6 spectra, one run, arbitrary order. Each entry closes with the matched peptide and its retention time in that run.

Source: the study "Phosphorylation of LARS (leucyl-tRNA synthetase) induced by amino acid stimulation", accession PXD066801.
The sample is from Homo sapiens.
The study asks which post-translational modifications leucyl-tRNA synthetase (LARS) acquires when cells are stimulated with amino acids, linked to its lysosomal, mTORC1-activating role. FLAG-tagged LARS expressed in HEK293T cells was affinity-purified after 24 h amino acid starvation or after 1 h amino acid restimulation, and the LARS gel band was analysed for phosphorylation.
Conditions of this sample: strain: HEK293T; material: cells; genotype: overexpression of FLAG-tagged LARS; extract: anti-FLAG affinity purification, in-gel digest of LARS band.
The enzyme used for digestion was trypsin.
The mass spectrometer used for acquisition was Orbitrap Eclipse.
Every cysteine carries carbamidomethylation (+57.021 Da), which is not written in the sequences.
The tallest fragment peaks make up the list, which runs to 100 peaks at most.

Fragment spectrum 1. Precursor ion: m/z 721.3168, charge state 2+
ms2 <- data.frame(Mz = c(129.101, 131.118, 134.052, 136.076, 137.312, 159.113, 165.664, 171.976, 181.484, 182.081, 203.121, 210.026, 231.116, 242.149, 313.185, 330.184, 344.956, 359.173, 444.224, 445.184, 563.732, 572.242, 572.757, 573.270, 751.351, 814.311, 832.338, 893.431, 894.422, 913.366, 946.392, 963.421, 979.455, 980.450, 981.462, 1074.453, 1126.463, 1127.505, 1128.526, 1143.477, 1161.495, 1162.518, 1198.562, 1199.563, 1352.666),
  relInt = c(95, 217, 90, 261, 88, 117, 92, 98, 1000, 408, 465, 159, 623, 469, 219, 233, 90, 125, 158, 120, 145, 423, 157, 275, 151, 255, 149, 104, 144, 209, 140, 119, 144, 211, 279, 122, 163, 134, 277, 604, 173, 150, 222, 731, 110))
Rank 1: MVVNEGSDGGQSVY [confident, 99%]
Ion assignments: 231.116 b2, 1143.477 b12-H2O, 203.121 a2, 182.081 y1, 573.270 b5, 136.076 Imm-Y, 330.184 b3, 313.185 int(VVN), 1161.495 b12, 444.224 b4, 832.338 b8, 946.392 b10, 1074.453 b11
RT: 62.5 min

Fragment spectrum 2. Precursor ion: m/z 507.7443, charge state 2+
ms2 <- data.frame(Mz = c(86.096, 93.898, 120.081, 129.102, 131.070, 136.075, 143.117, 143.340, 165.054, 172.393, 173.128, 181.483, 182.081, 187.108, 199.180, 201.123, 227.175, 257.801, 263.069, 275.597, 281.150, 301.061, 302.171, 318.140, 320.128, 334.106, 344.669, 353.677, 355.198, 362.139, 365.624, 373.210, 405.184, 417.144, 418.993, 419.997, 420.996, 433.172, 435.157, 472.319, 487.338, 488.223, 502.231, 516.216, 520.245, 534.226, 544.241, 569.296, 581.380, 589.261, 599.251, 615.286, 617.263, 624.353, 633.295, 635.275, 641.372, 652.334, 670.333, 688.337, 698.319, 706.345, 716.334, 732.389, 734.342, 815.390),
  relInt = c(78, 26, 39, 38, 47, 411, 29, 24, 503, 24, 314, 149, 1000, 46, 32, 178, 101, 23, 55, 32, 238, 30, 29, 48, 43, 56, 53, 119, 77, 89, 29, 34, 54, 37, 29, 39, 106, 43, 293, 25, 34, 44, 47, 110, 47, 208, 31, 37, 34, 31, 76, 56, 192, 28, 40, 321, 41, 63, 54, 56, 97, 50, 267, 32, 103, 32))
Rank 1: TVTAM(ox)DVVY [confident, 99%]
Ion assignments: 182.081 y1, 136.075 Imm-Y, 635.275 b6, 173.128 a2, 435.157 int(TAM(ox)D), 716.334 b7-H2O, 281.150 y2, 617.263 b6-H2O, 201.123 b2, 734.342 b7, 362.139 int(M(ox)DV), 355.198 b4-H2O, 334.106 int(AM(ox)D), 263.069 int(M(ox)D), 706.345 a7, 502.231 b5-H2O, 520.245 b5, 320.128 int(TAM(ox)), 373.210 b4, 815.390 b8-H2O, 302.171 b3
RT: 65.5 min

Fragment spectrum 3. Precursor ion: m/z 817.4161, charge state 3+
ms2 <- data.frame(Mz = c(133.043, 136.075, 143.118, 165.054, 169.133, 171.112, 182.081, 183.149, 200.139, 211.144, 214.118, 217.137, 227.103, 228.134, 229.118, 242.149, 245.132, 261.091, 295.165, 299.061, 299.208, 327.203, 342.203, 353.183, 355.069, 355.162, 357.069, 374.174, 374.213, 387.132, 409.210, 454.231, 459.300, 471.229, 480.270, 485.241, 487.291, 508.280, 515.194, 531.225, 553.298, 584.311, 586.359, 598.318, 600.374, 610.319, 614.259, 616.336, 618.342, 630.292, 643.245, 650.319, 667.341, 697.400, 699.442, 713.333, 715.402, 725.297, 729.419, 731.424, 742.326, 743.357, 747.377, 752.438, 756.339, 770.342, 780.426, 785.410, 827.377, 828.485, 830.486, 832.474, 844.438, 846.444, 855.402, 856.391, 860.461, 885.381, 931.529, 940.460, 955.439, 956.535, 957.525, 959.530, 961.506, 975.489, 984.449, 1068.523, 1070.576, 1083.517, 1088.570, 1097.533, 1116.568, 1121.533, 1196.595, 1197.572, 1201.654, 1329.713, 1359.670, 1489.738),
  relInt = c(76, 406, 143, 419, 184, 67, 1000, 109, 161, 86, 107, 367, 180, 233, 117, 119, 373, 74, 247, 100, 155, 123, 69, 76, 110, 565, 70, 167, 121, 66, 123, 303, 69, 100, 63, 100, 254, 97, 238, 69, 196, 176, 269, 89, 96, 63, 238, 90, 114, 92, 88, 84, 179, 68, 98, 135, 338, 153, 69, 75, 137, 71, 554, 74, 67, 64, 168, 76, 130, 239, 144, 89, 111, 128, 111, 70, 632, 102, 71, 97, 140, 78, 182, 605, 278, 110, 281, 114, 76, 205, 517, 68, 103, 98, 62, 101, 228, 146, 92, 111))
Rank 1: LMEPIYLVEIQCPEQVVGGIY [confident, 99%]
Ion assignments: 182.081 y1, 860.461 b7, 959.530 b8, 355.162 int(PEQ), 747.377 b6, 1088.570 b9, 136.075 Imm-Y, 245.132 b2, 217.137 a2, 715.402 int(PIYLVE), 454.231 int(PEQV), 961.506 y9, 586.359 int(PIYLV), 487.291 int(PIYL), 295.165 y2, 515.194 int(QCPE), 228.134 int(GGI), 1201.654 b10, 553.298 int(PEQVV), 584.311 b5, 374.174 b3, 1329.713 b11, 846.444 y8-H2O, 409.210 y4, 327.203 int(QVV), 1489.738 b12, 214.118 int(VGG), 471.229 b4, 1121.533 y10, 508.280 y5, 133.043 Imm-C(cam), 1070.576 b9-H2O, 931.529 a8, 531.225 int(EIQC), 342.203 int(LVE), 387.132 int(CPE), 610.319 int(PEQVVG)
RT: 141.0 min

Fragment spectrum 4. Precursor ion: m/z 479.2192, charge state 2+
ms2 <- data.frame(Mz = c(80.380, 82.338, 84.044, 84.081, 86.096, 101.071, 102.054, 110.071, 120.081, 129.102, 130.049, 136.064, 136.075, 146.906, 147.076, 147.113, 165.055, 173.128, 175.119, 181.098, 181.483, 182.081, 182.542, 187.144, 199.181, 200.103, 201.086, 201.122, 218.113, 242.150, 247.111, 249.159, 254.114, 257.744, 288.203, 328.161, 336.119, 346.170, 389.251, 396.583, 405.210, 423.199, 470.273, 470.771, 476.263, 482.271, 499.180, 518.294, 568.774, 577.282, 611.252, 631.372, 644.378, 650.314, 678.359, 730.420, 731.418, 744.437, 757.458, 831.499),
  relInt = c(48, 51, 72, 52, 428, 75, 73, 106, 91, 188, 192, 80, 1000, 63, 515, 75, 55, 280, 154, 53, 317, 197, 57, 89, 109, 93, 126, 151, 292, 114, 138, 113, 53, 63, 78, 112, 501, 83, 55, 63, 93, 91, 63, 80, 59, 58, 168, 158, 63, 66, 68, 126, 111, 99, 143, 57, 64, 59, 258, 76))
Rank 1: DGYYIQAQ [confident, 98%]
Ion assignments: 136.075 Imm-Y, 147.076 y1, 336.119 b3, 86.096 Imm-L/I, 218.113 y2, 130.049 y1-NH3, 499.180 b4, 201.086 y2-NH3, 328.161 y3-H2O, 405.210 int(YIQ), 200.103 y2-H2O, 346.170 y3, 101.071 Imm-Q, 84.044 Imm-Q-NH3
RT: 62.6 min

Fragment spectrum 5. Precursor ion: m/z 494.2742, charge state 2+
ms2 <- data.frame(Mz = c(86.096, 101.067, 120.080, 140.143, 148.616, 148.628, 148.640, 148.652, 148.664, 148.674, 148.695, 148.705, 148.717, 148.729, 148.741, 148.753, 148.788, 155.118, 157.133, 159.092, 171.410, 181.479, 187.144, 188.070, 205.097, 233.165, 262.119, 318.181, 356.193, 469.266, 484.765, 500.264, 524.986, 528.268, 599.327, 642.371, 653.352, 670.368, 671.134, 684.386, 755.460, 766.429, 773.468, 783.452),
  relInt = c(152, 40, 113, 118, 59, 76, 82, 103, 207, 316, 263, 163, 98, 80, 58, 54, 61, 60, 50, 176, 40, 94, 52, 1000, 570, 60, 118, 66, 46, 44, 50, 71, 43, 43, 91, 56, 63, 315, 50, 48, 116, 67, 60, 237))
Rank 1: KWNAVALW [probable, 95%]
Ion assignments: 205.097 y1, 670.368 b6, 783.452 b7, 159.092 Imm-W, 86.096 Imm-L/I, 755.460 a7, 599.327 b5, 500.264 b4, 766.429 b7-NH3, 318.181 y2, 642.371 a6, 356.193 int(NAVA)
RT: 95.9 min

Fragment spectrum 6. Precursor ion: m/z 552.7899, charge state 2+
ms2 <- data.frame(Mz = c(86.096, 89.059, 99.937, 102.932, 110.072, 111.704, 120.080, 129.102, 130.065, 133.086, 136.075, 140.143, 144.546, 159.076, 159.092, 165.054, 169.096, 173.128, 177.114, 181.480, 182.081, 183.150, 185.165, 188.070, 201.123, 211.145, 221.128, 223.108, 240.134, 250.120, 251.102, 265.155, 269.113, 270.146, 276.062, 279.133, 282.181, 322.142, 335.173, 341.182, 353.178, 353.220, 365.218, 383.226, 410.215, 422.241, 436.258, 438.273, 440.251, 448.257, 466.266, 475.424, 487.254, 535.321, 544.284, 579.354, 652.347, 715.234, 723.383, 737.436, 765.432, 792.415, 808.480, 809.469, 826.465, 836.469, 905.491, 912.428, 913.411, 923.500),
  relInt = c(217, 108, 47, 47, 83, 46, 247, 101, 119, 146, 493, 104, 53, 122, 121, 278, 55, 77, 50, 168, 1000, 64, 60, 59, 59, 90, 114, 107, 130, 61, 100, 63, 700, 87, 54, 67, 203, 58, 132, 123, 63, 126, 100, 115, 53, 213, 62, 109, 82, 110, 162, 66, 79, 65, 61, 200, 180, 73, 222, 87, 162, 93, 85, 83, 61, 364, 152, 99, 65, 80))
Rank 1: LPGPTLWASY [confident, 98%]
Ion assignments: 182.081 y1, 269.113 y2, 136.075 Imm-Y, 836.469 b8, 86.096 Imm-L/I, 579.354 b6, 652.347 int(PGPTLW), 466.266 b5, 765.432 b7, 905.491 b9-H2O, 159.076 int(AS), 159.092 Imm-W, 448.257 b5-H2O, 438.273 a5, 365.218 b4, 251.102 y2-H2O, 211.145 b2, 737.436 a7, 923.500 b9, 183.150 a2, 544.284 precursor-NH3^2, 322.142 y3-H2O
RT: 119.4 min